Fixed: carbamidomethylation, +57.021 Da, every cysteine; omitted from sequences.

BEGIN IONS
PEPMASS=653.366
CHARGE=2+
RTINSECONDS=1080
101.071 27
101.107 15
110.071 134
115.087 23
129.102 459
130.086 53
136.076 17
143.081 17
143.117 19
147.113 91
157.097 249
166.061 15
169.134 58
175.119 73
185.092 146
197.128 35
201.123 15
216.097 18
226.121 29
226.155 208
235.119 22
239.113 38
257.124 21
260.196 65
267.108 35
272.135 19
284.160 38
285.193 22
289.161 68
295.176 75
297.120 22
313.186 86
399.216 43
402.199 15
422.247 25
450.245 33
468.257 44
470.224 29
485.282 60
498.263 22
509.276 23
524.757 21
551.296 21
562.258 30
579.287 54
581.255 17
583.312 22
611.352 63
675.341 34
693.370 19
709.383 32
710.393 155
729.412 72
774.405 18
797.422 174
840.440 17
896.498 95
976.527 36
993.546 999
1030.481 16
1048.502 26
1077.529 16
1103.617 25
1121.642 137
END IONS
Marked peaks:
mz,ion
175.12,y1
289.16,y2
485.28,y4
710.39,y6
797.42,y7
399.22,y7 2+
896.50,y8
993.55,y9
1121.64,y10
185.09,b2
313.19,b3
272.14,y2-NH3
468.26,y4-NH3
693.37,y6-NH3
976.53,y9-NH3
295.18,b3-H2O
157.10,a2
285.19,a3
169.13,internal PV-CO
197.13,internal PV
226.12,internal PQ
226.16,internal PK
284.16,internal PVS
101.07,imm Q
101.11,imm K
Suggested sequence: SPKPVSPQPVNR, high
Elemental formula: C57H96N18O17
Explained intensity: 63%
Protein: Putative pdz and lim domain protein (G4VPH8)
Position in protein: 112-123
Measured neutral mass: 1304.717 Da
Residues whose order the peaks leave open: S1-P2, P7-Q8, P9-V10
Looks chimeric with: AAGIHEPEKDIK/2 at m/z 654.35, with b2 143.08, y1 147.11, y2 260.20, b5 450.25, b6 579.29, y6 729.41, b10 1048.50

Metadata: Sample source (organism): Schistosoma mansoni. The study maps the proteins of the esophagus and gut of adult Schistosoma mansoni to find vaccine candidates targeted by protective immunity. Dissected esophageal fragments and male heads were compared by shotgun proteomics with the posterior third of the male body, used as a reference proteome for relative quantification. For digestion, trypsin was used.